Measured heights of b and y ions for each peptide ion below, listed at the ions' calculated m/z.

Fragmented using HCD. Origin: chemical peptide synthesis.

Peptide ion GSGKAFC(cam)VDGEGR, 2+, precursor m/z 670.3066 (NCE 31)
145.06 2 b2
175.12 8 y1
232.14 19 y2
330.18 11 b4
401.21 30 b5
418.20 39 y4
533.23 16 y5
548.28 12 b6
569.77 18 y10^2
598.28 25 y11^2
632.30 17 y6
641.80 8 y12^2
708.31 6 b7
792.33 48 y7
807.38 5 b8
922.41 9 b9
939.40 80 y8
1010.44 100 y9
1108.47 3 b11
1138.53 1 y10
1165.49 2 b12
1195.55 1 y11

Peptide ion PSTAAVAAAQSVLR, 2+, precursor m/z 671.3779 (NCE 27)
175.12 20 y1
185.09 22 b2
286.14 13 b3
357.18 23 b4
428.21 45 b5
474.30 9 y4
527.28 31 b6
598.32 16 b7
602.36 15 y5
669.36 13 b8
673.40 37 y6
744.44 53 y7
815.47 100 y8
914.54 46 y9
985.58 37 y10
1056.62 24 y11
1157.66 11 y12
1244.70 7 y13

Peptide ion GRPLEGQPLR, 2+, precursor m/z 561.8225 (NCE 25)
175.12 34 y1
214.13 71 b2
369.70 2 b7^2
385.26 4 y3
418.22 4 b8^2
455.26 35 y8^2
474.77 4 b9^2
533.31 2 y9^2
553.31 62 b5
570.34 41 y5
610.33 2 b6
699.38 6 y6
738.39 20 b7
909.52 100 y8
948.53 25 b9

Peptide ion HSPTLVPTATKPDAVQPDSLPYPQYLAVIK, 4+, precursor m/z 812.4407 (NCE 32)
147.11 11 y1
212.10 3 b4^2
225.10 41 b2
260.20 6 y2
318.18 4 b6^2
359.27 2 y3
423.20 4 b4
430.30 5 y4
466.28 41 y8^2
503.27 3 b10^2
536.28 27 b5
543.39 4 y5
547.82 7 y9^2
596.34 20 y10^2
635.35 100 b6
648.33 2 b19^3
652.88 2 y11^2
706.45 9 y6
708.88 3 b14^2
718.38 2 b21^3
732.40 2 b7
758.41 6 b15^2
802.44 4 y14^2
805.44 4 y22^3
822.44 26 b16^2
871.47 3 y24^3
904.49 9 b9
904.49 9 y25^3
928.48 4 b18^2
931.56 69 y8
963.50 23 b27^3
972.00 7 b19^2
1005.54 9 b10
1028.54 7 b20^2
1094.62 8 y9
1133.63 3 b11
1158.60 3 b22^2
1191.68 85 y10
1304.76 2 y11
1391.79 3 y12
1603.87 4 y14

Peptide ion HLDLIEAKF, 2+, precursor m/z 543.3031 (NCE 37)
166.09 43 y1
251.15 78 b2
294.18 44 y2
365.22 17 y3
366.18 72 b3
479.26 100 b4
494.26 10 y4
592.35 49 b5
721.39 51 b6
792.43 20 b7
835.46 6 y7
948.54 6 y8

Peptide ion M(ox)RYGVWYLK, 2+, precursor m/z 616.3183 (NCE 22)
147.11 100 y1
260.20 71 y2
304.14 8 b2
405.19 15 b6^2
423.26 30 y3
486.72 76 b7^2
543.27 40 b8^2
609.34 36 y4
623.30 29 b5
708.41 3 y5
809.38 46 b6
928.49 9 y7
972.44 88 b7
1085.52 98 b8

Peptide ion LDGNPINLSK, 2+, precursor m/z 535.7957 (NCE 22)
147.11 4 y1
229.12 39 b2
234.14 10 y2
286.14 7 b3
336.21 9 y6^2
347.23 5 y3
393.23 1 y7^2
400.18 37 b4
421.74 2 y8^2
461.27 11 y4
479.25 2 y9^2
497.24 1 b5
574.36 4 y5
610.32 2 b6
671.41 100 y6
724.36 2 b7
785.45 7 y7
837.45 3 b8
842.47 51 y8
924.48 1 b9
957.50 21 y9

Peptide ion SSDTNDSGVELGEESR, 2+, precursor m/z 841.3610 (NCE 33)
175.07 17 b2
175.12 27 y1
262.15 47 y2
290.10 15 b3
391.15 21 b4
391.19 15 y3
577.26 94 y5
690.34 78 y6
819.38 100 y7
918.45 30 y8
975.47 74 y9
1062.51 87 y10
1177.53 51 y11
1291.58 35 y12

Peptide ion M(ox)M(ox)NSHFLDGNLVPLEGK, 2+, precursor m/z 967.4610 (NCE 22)
204.13 8 y2
295.08 1 b2
333.18 5 y3
409.12 1 b3
446.26 1 y4
496.15 3 b4
543.31 100 y5
590.23 3 b10^2
633.21 4 b5
642.38 6 y6
646.77 3 b11^2
696.31 3 b12^2
755.47 1 y7
780.28 6 b6
820.43 1 y15^2
865.90 1 b15^2
893.36 4 b7
894.41 1 b16^2
926.53 10 y9
1008.39 12 b8
1041.56 3 y10
1154.64 3 y11
1292.54 7 b11
1301.71 4 y12
1391.61 44 b12
1438.77 3 y13
1639.84 1 y15
1730.79 1 b15